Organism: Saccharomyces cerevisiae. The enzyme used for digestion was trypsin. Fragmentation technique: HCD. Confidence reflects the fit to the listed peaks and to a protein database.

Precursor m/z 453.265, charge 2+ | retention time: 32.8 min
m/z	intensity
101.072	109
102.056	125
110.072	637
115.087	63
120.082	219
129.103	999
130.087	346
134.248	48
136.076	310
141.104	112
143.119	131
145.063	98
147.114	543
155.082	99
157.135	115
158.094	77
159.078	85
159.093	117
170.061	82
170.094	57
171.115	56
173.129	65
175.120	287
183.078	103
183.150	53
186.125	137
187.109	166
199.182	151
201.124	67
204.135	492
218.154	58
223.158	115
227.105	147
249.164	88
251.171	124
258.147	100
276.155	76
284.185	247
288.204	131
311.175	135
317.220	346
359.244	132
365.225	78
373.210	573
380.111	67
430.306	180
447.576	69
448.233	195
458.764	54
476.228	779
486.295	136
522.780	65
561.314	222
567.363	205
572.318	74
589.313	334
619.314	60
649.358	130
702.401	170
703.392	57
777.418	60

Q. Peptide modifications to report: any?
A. Yes - cyclisation to pyroglutamate on the N-terminus.

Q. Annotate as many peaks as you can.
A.
* 101.072 = Imm-Q
* 110.072 = Imm-H
* 129.103 = y1-H2O+
* 130.087 = y1-NH3+
* 143.119 = internal LG-CO
* 147.114 = y1+
* 155.082 = a2+
* 171.115 = internal LG
* 183.078 = b2+
* 186.125 = y2-H2O+
* 187.109 = y2-NH3+
* 204.135 = y2+
* 284.185 = y5++
* 317.220 = y3+
* 430.306 = y4+
* 448.233 = a5+
* 476.228 = b5+
* 561.314 = a6+
* 567.363 = y5+
* 589.313 = b6+
* 702.401 = b7+

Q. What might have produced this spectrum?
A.
  (pyro)-QAGVHILGK	almost certain, 99%

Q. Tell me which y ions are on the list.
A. y1, y2, y3, y4 and y5.

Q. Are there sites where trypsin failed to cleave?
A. None were missed.

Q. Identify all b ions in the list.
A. b2, b5, b6 and b7.